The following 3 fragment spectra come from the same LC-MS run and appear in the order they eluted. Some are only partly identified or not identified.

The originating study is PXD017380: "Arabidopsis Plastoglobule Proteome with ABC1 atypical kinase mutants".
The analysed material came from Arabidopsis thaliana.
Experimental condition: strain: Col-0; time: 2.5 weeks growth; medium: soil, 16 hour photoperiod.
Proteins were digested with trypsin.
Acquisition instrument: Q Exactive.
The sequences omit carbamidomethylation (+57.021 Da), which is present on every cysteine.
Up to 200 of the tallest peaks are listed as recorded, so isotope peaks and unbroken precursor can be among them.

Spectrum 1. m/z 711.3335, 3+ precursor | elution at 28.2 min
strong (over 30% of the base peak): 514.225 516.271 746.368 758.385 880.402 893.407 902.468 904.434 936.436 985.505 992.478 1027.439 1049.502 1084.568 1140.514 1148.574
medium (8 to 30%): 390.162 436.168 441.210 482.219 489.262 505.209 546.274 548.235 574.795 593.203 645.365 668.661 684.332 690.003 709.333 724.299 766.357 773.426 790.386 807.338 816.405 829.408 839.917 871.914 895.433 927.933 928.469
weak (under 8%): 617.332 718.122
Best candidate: LMEYGNM(diox)LVM(ox)EQENVKR
Posterior probability: 25%
Lower-ranked matches: LM(ox)EYGNMLVM(diox)EQENVKR (prob. 10%)
The site of the modification is ambiguous.
Assigned peaks (best match):
y9^2	574.795
y5	645.365
precursor-CH4SO^3	690.003
y6	773.426
y7	902.468
y8-CH4SO	985.505
y8	1049.502
y9-CH4SO	1084.568
y9	1148.574

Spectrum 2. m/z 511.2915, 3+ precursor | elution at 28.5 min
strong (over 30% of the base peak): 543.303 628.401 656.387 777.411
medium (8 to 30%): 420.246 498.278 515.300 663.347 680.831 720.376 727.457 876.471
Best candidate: RPFAAIVGGS(fo)KVSSK
Posterior probability: 20%
Lower-ranked matches: RPFAAIVGGSK(fo)VSSK (prob. 10%)
The site of the modification is ambiguous.
Assigned peaks (best match):
y4	420.246
b5	543.303
b6	656.387
y7	720.376
y8	777.411
y9	876.471

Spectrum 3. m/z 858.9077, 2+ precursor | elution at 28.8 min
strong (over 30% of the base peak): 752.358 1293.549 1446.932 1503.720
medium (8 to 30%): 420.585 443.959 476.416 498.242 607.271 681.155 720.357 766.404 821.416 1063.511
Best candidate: NVPLDDNQTITDDTR
Posterior probability: 90%
Mods: none
Error: +2.7 ppm
Bond coverage: 6 of 14
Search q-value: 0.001
Assigned peaks:
y5	607.271
y6	720.357
y13^2	752.358
y7	821.416
y9	1063.511
y11	1293.549
y13	1503.720